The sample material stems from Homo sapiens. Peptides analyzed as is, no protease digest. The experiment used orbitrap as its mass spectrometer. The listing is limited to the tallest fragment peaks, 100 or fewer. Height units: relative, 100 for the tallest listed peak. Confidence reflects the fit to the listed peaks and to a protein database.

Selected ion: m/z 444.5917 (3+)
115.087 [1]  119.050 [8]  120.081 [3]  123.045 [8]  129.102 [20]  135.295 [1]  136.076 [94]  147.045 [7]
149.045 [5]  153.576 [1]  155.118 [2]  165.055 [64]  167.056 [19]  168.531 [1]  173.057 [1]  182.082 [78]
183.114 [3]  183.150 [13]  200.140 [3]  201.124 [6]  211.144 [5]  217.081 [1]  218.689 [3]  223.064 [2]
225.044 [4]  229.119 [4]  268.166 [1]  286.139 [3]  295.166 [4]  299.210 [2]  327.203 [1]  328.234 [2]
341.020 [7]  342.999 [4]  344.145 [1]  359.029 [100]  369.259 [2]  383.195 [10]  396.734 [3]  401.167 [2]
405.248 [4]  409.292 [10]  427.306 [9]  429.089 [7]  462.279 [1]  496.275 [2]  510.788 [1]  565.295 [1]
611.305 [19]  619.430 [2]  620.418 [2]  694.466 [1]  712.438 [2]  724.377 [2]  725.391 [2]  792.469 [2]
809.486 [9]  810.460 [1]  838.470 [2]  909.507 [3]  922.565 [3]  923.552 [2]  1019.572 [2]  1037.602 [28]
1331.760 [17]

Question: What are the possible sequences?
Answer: KAKVPLGDLDLY
How sure: 0.99
Not ruled out: nothing close

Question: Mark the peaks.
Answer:
y1 182.082
y2 295.166
b2 200.140
b3 328.234
b4 427.306
b7 694.466
b8 809.486
b8 2+ 405.248
b9 922.565
b10 1037.602
b2-NH3 183.114
b4-H2O 409.292
b6-H2O 619.430
b6-NH3 620.418
b8-NH3 792.469
b8-NH3 2+ 396.734
b10-NH3 2+ 510.788
parent 1331.760
internal GD 173.057
internal PL-CO 183.150
internal DL-CO 201.124
internal PL 211.144
internal DL 229.119
internal PLG 268.166
internal LGD 286.139
internal AKV 299.210
internal DLD 344.145
internal PLGD 383.195
internal GDLD 401.167
internal PLGDL 496.275
internal PLGDLD 611.305
Imm-Y 136.076

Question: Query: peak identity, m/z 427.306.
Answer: What appears at m/z 427.306 is b4, namely the first 4 residues (KAKV), charge 1+.

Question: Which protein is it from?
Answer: Tetratricopeptide repeat protein 17 (TTC17, Q96AE7), residues 116 to 127.

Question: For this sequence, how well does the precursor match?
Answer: Against the calculated m/z of 444.5905, the error is +2.7 ppm.